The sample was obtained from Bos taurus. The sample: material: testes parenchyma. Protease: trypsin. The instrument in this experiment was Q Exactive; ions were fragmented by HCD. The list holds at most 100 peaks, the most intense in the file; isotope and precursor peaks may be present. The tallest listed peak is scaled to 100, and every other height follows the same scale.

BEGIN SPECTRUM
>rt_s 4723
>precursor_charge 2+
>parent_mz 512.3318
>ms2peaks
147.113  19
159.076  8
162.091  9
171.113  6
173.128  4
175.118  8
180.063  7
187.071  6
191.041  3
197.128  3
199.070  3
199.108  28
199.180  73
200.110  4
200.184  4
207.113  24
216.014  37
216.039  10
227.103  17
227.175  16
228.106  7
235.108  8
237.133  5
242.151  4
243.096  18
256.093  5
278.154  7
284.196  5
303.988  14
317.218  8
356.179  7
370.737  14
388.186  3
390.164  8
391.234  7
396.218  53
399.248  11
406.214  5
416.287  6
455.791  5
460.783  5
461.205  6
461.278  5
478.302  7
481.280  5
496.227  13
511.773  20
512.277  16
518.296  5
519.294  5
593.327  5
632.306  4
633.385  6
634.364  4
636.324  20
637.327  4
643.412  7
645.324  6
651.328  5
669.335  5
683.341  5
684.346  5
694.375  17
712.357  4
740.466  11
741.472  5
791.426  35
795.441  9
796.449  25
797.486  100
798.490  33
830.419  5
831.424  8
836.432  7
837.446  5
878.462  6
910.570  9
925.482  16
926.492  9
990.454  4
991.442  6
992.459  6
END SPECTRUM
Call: LLGPNLVGLK - very high, 99%
Mods: none
Molecular formula: C48H86N12O12
Theoretical neutral mass: 1022.6488 Da
Bond coverage: 7 of 9
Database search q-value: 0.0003
Protein: Mesothelin (MSLN, A6QP39)
Species: Bos taurus
Residues whose order the peaks leave open: N5-L6, G8-L9
Assigned peaks: 147.11 -> y1 | 317.22 -> y3 | 416.29 -> y4 | 643.41 -> y6 | 740.47 -> y7 | 370.74 -> y7^2 | 797.49 -> y8 | 399.25 -> y8^2 | 910.57 -> y9 | 455.79 -> y9^2 | 227.18 -> b2 | 284.20 -> b3 | 199.18 -> a2 | 481.28 -> internal PNLVG | 200.18 -> a2 M+1 | 741.47 -> y7 M+1 | 798.49 -> y8 M+1
Likely co-fragmented peptide: FSPTDFLAK (2+, m/z 513.27): 235.11 -> b2 | 478.30 -> y4 | 593.33 -> y5 | 694.38 -> y6 | 791.43 -> y7 | 878.46 -> y8